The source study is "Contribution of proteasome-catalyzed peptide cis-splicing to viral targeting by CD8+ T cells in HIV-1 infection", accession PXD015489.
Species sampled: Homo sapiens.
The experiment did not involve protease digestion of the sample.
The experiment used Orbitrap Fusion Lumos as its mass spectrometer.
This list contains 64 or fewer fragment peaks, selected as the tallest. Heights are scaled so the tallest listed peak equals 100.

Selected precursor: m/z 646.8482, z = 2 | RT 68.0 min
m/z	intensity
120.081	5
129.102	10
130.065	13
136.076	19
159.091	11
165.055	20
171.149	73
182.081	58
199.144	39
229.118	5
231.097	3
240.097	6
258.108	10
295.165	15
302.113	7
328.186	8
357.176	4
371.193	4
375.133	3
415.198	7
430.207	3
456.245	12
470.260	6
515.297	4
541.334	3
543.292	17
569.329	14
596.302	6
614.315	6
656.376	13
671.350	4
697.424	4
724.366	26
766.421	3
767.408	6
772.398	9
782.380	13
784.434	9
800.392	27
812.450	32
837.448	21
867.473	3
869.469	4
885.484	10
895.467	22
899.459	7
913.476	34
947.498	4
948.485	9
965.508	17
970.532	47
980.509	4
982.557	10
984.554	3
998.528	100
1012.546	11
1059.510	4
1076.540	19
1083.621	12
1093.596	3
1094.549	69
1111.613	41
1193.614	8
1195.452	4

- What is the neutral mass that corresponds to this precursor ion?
  With 1.00728 as the proton mass, (m/z − 1.00728) × 2 = 1291.682 Da.

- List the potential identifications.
  VVEQLKDWLY
Confidence: 99%

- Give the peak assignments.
  imm Y: 136.076
imm W: 159.091
a(2): 171.149
y(1): 182.081
b(2): 199.144
internal VE: 229.118
internal EQ-H2O: 240.097
internal EQ: 258.108
y(2): 295.165
internal DW: 302.113
b(3): 328.186
internal VEQ: 357.176
internal EQL: 371.193
internal DWL: 415.198
internal KDW: 430.207
b(4): 456.245
internal VEQL: 470.260
a(5): 541.334
internal LKDW: 543.292
b(5): 569.329
b(6): 697.424
y(5): 724.366
b(7): 812.450
y(6): 837.448
y(7)-H2O: 947.498
y(7)-NH3: 948.485
y(7): 965.508
a(8): 970.532
b(8): 998.528
y(8)-H2O: 1076.540
a(9): 1083.621
b(9)-H2O: 1093.596
y(8): 1094.549
b(9): 1111.613
y(9): 1193.614

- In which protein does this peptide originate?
  Mitotic spindle assembly checkpoint protein MAD2A (MAD2L1, Q13257), residues 68 to 77.